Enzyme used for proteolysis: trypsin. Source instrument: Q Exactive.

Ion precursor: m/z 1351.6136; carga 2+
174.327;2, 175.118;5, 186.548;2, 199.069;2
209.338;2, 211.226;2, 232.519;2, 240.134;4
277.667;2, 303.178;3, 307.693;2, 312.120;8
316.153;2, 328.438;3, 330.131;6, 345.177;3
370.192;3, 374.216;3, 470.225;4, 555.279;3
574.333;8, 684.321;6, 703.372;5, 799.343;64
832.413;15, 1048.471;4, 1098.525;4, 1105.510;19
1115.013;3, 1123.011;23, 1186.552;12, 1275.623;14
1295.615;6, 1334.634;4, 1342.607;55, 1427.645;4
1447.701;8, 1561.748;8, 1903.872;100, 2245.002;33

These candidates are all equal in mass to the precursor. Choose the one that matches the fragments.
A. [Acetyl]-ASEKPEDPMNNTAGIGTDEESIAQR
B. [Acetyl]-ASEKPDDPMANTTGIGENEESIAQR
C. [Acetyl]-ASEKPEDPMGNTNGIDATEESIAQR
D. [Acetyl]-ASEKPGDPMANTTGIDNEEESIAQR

Pick A, [Acetyl]-ASEKPEDPMNNTAGIGTDEESIAQR.

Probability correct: 0.99
Interpreted peaks:
ion	m/z
y1+	175.118
y2+	303.178
b3-H2O+	312.120
b3+	330.131
int(SEK)	345.177
y3+	374.216
int(KPED)	470.225
b5+	555.279
y5+	574.333
b6+	684.321
y6+	703.372
b7+	799.343
y7+	832.413
y9+	1048.471
y10+	1105.510
y21++	1123.011
y12+	1275.623
prec-H2O++	1342.607
y14+	1447.701
y15+	1561.748
y18+	1903.872
y21+	2245.002